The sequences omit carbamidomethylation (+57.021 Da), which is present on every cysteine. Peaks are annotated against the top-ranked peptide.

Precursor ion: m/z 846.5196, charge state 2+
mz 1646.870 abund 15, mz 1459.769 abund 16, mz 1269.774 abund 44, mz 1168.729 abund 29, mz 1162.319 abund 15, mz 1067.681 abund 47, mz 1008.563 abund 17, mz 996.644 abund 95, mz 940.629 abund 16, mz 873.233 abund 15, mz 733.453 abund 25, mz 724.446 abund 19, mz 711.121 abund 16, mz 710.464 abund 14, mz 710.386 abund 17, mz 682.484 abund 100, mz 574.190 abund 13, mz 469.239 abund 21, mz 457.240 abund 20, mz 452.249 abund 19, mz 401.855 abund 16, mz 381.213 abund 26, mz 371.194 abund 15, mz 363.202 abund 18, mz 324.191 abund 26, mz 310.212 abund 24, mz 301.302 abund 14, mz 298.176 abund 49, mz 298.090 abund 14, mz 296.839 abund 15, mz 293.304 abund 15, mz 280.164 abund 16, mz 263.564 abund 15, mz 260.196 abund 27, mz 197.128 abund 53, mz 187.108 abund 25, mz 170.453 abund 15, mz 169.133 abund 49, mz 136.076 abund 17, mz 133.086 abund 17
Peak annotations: 260.196 = y2, 682.484 = y6, 996.644 = y10, 1067.681 = y11, 1168.729 = y12, 1269.774 = y13, 733.453 = y15²⁺, 324.191 = b3, 724.446 = y15-H2O²⁺, 280.164 = internal PVT-H2O, 298.176 = internal PVT, 310.212 = internal IPV
Shortlist: {"(+42.01)-AIPVTTAGGTVPVLILK": "confident"}
Modified residues: acetylation on the N-terminus; Formula: C79H138N18O22; Precursor mass error: +0.8 ppm; Matched intensity: 48%; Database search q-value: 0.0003; Order not fixed by the main ion series: A1-I2, G8-V11, P12-I15, L16-K17

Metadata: Sample: Candidatus Nitrosocaldus cavascurensis. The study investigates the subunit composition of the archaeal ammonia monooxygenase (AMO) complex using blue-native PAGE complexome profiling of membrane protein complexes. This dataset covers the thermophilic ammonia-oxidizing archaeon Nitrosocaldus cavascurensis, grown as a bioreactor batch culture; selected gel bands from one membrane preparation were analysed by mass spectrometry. Sample details: material: cell membrane fraction; medium: freshwater medium with 1 mM ammonium chloride and 1 mM pyruvate; setting: bioreactor batch culture at 68 °C, pH 7.0; extract: n-dodecyl-beta-D-maltoside solubilized membrane proteins, blue-native PAGE gel bands. Digestion: trypsin. Which instrument? Q Exactive HF. The peak lists were processed by MaxQuant, which moves fragments of known charge to their 1+ m/z.